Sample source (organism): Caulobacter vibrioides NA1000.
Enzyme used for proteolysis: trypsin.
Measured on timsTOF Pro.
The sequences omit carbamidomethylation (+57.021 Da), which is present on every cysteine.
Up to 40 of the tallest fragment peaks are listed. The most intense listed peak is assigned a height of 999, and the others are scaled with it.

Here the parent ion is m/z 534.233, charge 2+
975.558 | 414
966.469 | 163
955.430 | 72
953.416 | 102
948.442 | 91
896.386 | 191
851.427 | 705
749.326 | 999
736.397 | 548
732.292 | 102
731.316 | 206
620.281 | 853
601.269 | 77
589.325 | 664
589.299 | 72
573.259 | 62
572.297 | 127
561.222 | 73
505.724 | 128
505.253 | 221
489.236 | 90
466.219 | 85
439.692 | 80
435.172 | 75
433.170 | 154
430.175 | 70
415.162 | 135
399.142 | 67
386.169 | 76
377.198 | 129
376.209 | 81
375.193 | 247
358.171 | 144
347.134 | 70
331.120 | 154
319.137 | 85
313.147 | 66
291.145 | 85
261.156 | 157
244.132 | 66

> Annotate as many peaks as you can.
m/z 291.145: a4+
m/z 319.137: b4+
m/z 377.198: y3+
m/z 430.175: b5-H2O+
m/z 439.692: y7-H2O++
m/z 505.253: y4+
m/z 505.724: y9++
m/z 620.281: y5+
m/z 731.316: y6-H2O+
m/z 732.292: y6-NH3+
m/z 749.326: y6+
m/z 896.386: y7+
m/z 953.416: y8+

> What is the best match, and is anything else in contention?
GGGFEDQMAR [firm]

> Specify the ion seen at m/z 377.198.
At m/z 377.198: y3+, corresponding to the last 3 residues (MAR), charge 1+.

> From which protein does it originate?
Uncharacterized protein (CCNA_00438, A0A0H3C5W5), residues 24 to 33; it is shared, with other genes numbering 1.